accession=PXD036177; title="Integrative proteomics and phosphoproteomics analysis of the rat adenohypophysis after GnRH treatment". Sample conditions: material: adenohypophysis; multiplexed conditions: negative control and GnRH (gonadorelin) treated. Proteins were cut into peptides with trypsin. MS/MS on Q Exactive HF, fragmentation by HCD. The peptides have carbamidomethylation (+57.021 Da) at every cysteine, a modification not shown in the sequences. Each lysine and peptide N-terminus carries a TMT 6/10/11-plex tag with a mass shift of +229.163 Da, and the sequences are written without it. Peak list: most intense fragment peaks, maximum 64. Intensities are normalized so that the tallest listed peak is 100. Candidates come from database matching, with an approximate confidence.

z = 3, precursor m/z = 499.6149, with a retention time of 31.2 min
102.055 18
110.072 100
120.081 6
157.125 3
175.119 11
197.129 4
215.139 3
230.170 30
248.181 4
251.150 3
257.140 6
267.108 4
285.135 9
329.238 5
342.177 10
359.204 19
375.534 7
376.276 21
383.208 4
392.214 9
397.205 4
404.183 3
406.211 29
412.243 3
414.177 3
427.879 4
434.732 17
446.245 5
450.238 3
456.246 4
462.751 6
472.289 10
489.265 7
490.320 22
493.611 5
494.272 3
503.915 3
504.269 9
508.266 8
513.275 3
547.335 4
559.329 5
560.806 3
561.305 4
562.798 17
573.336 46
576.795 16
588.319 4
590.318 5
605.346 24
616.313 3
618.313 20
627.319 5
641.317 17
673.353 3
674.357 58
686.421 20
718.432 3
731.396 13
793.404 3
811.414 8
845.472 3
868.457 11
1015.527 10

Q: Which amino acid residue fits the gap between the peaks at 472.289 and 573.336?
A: Here the gap is 101.047, a match for threonine (T) with its residue mass of 101.048.

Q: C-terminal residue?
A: Residue: arginine (R).

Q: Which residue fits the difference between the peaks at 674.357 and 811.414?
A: The interval measures 137.057 and matches histidine (H), residue mass 137.059.

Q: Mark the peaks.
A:
175.119  y1+
359.204  y3+
472.289  y4+
573.336  y5+
686.421  y6+
412.243  y7++
446.245  b2+
559.329  b3+
674.357  b4+
811.414  b5+
406.211  b5++
462.751  b6++
513.275  b7++
342.177  y3-NH3+
561.305  y10-NH3++
793.404  b5-H2O+
397.205  b5-H2O++
504.269  b7-H2O++
493.611  precursor-H2O+++
197.129  internal LT-H2O
215.139  internal LT
251.150  internal HL
102.055  imm(E)
110.072  imm(H)
230.170  cleaved tag

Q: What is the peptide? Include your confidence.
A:
1. ESIDHLTIPSR	near certain

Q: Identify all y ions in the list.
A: y1, y3, y4, y5, y6 and y7.

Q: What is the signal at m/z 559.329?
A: That's b3+ at m/z 559.329, in other words the first 3 residues (ESI), charge 1+.